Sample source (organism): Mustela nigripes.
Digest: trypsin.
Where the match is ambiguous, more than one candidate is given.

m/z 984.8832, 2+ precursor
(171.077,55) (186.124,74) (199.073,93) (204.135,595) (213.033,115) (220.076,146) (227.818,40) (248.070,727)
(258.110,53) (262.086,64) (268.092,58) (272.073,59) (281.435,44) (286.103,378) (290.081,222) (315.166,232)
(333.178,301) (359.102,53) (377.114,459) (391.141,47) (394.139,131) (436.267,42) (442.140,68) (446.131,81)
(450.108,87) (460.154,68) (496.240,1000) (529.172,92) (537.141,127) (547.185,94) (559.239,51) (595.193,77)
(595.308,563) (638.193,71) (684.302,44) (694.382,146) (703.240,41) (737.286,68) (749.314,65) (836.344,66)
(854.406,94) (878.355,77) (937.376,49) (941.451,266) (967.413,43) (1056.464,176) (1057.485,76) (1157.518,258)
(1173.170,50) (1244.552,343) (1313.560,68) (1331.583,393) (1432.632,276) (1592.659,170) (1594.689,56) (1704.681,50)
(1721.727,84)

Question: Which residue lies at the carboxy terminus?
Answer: Lysine (K)

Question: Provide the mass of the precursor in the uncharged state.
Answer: 1967.752 Da = 2 × (m/z − 1.00728).

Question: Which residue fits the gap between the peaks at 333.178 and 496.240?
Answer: The interval measures 163.062 and matches tyrosine (Y), residue mass 163.063.

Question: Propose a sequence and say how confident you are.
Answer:
#1 SC(+57.02)EC(+57.02)TSSTDSC(+57.02)VVYEGK | 99%

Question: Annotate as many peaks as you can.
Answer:
y4: 496.240
b2: 248.070
y2: 204.135
y5: 595.308
b3: 377.114
y12: 1331.583
y11: 1244.552
y3: 333.178
y13: 1432.632
y8: 941.451
y10: 1157.518
y3-H2O: 315.166
internal-C(+57.02)E: 290.081
y9: 1056.464
y14: 1592.659
a2: 220.076
y6: 694.382
b4: 537.141
y7: 854.406
y2-H2O: 186.124
b5: 638.193
y12-H2O: 1313.560
internal-C(+57.02)T: 262.086
internal-C(+57.02)E-H2O: 272.073
b3-H2O: 359.102
y15-NH3: 1704.681

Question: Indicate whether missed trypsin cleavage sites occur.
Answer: No, none.

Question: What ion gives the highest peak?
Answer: The ion y4 gives the peak at m/z 496.240; it corresponds to the last 4 residues (YEGK), charge 1+.

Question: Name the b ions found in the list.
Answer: b2, b3, b4 and b5.